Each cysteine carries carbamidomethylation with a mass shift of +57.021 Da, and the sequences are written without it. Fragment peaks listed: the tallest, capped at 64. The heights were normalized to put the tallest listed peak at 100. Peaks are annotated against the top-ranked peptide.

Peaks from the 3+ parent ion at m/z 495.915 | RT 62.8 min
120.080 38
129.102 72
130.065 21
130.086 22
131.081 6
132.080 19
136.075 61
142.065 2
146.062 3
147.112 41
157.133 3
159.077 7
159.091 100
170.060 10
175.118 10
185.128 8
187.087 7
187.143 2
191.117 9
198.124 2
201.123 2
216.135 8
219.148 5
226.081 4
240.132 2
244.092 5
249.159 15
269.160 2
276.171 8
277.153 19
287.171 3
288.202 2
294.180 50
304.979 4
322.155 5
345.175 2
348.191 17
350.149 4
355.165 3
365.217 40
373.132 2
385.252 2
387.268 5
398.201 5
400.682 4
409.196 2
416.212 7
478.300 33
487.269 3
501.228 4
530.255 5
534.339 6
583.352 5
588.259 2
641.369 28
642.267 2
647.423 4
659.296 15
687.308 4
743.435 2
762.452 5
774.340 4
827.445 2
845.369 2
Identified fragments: y1 = 147.11 | y2 = 294.18 | y3 = 365.22 | y4 = 478.30 | y5 = 641.37 | y6 = 827.45 | b2 = 159.08 | b3 = 287.17 | b4 = 416.21 | b5 = 530.26 | b6 = 659.30 | b7 = 845.37 | y1-H2O = 129.10 | y1-NH3 = 130.09 | y2-H2O = 276.17 | y2-NH3 = 277.15 | y3-NH3 = 348.19 | b3-H2O = 269.16 | b4-H2O = 398.20 | b6-NH3 = 642.27 | a2 = 131.08 | internal-LA-CO = 157.13 | internal-LA = 185.13 | internal-SK-H2O = 198.12 | internal-SK = 216.14 | internal-EN-H2O = 226.08 | internal-EN = 244.09 | internal-WY-CO = 322.16 | internal-SKE = 345.18 | internal-WY = 350.15 | internal-ENE = 373.13 | internal-KENE = 501.23 | F immonium = 120.08 | Y immonium = 136.08 | W immonium = 159.09
Putative peptide: ASKENEWYLAFK, near certain
Formula: C70H100N16O20
Explained intensity: 79%
Bonds covered: 10 of 11
Organism: Mus musculus
Order taken from the database: A1-S2

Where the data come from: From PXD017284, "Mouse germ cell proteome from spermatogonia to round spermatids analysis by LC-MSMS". Taxonomy: Mus musculus. Proteolysis: trypsin. These are HCD spectra acquired on Q Exactive HF.